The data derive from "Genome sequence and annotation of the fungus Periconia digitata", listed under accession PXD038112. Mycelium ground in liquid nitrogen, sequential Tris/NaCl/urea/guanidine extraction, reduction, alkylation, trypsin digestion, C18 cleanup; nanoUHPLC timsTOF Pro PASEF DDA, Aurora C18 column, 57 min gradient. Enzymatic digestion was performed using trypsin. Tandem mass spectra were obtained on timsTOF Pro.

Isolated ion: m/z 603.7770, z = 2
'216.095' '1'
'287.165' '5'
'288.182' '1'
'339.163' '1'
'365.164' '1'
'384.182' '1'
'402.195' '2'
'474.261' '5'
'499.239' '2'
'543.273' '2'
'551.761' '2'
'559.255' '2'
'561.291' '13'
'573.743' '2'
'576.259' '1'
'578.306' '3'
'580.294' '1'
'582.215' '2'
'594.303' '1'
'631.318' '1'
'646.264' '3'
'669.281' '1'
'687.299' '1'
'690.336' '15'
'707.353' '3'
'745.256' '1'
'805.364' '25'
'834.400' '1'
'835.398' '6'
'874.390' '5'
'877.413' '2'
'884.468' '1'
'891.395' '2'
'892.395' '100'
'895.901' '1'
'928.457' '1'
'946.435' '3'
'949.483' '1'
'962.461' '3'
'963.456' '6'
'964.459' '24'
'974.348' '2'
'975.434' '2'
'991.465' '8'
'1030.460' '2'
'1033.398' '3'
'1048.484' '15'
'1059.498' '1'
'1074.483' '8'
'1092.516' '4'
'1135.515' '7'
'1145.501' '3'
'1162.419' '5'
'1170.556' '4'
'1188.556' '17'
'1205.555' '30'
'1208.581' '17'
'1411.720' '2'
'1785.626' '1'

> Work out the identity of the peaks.
216.095 is b3; 384.182 is b5-18; 402.195 is b5; 474.261 is y4; 559.255 is y11-18^2; 561.291 is y5; 646.264 is b7; 690.336 is y6; 805.364 is y7; 874.390 is y8-18; 892.395 is y8; 991.465 is y9; 1048.484 is y10; 1135.515 is y11

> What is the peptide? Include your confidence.
ASGVSDESGELR [99%]

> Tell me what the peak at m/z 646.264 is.
The peak at m/z 646.264 is the ion b7, which here means the first 7 residues (ASGVSDE), charge 1+.

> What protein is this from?
1-acyl-sn-glycerol-3-phosphate acyltransferase (PDIGIT_LOCUS14038, A0A9W4UQ22), residues 297 to 308.

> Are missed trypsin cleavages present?
None present.